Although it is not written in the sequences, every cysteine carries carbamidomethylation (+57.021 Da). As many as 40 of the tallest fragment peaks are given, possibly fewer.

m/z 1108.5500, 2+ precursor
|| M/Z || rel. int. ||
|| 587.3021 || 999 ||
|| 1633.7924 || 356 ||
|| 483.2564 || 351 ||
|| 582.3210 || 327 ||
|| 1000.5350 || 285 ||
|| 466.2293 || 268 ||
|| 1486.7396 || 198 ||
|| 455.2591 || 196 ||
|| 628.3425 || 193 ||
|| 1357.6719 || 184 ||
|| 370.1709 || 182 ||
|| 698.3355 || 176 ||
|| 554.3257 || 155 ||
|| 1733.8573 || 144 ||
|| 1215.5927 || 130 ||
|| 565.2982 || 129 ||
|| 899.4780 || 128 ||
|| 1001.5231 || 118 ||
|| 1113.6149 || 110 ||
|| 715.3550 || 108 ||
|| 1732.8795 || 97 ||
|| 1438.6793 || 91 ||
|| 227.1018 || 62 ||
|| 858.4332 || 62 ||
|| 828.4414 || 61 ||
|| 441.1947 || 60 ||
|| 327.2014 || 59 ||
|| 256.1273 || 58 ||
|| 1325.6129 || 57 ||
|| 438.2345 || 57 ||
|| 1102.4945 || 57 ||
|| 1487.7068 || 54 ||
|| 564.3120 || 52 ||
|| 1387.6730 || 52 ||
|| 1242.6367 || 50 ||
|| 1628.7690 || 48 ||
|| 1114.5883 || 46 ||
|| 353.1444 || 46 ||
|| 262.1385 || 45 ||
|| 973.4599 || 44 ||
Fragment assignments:
| m/z | ion |
|---|---|
| 227.1018 | internal-PE |
| 256.1273 | b3 |
| 262.1385 | y2 |
| 327.2014 | internal-NLV |
| 353.1444 | b4-NH3 |
| 370.1709 | b4 |
| 441.1947 | internal-PEVD |
| 455.2591 | a5 |
| 466.2293 | b5-NH3 |
| 483.2564 | b5 |
| 554.3257 | a6 |
| 564.3120 | b6-H2O |
| 565.2982 | b6-NH3 |
| 582.3210 | b6 |
| 587.3021 | y5 |
| 698.3355 | y6-NH3 |
| 715.3550 | y6 |
| 828.4414 | y7 |
| 858.4332 | b8 |
| 899.4780 | y8 |
| 973.4599 | b9 |
| 1000.5350 | y9 |
| 1102.4945 | b10 |
| 1113.6149 | y10 |
| 1215.5927 | b11 |
| 1242.6367 | y11 |
| 1357.6719 | y12 |
| 1387.6730 | b13 |
| 1486.7396 | y13 |
| 1633.7924 | y14 |
| 1732.8795 | y15 |
Best match: PGTNLVFEDEITALQPEVDK with an M+1 precursor
Confidence: high, 90%
Competing matches: n/a
Modified residues: none | Formula: C98H155N23O35 | Backbone bonds with an ion: 14 of 19 | Protein's organism: Homo sapiens | Measured neutral mass: 2215.085 Da (M+1 peak) | Order taken from the database: P1-T3, P16-V18, D19-K20

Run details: Derived from Homo sapiens. Fragmentation by HCD.